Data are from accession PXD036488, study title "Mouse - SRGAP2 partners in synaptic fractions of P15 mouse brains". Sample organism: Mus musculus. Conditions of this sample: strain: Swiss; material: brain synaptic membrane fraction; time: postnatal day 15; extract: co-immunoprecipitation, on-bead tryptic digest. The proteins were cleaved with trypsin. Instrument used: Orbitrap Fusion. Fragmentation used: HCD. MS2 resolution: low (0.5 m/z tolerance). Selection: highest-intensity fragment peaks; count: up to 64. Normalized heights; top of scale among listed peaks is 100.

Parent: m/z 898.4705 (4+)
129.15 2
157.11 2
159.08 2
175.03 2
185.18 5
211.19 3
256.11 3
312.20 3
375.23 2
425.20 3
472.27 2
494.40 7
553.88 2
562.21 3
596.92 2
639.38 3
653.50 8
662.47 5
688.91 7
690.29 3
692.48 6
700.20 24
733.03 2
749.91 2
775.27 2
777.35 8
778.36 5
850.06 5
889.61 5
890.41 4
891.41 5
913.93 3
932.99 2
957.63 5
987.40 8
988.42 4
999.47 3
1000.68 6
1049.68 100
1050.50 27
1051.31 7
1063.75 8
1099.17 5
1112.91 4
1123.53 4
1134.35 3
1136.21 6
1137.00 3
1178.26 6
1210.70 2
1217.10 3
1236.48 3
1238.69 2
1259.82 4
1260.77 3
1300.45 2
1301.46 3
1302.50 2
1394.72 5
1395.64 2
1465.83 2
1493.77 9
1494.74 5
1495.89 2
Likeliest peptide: LAAFGFVRSSSISAVPSSQSLDSVQPEQSRPVTR [high]
PTMs: none
Molecular formula: C155H252N46O52
Calculated mass: 3589.8489 Da
Explained intensity: 54%
Bond coverage: 14 of 33
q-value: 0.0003
Protein: Microtubule-associated tumor suppressor candidate 2 homolog (Mtus2, Q3UHD3)
Residues: 833-866
Organism: Mus musculus
Observed mass: 3589.853 Da
Order not shown by the fragments: L1-A2, F4-S11, P16-S17, S20-D22, S23-R30, V32-T33
Assigned peaks: 175.03: y1, 185.18: b2, 256.11: b3, 375.23: y3, 472.27: y4, 653.50: b13-H2O++, 662.47: b13++, 692.48: y12++, 700.20: y19+++, 850.06: y15++, 913.93: y16++, 957.63: y17++, 1049.68: y19++, 1099.17: y20++, 1123.53: b11, 1178.26: y22++, 1236.48: b12, 1394.72: b14, 1395.64: b14 iso1, 1493.77: b15, 1494.74: b15 iso1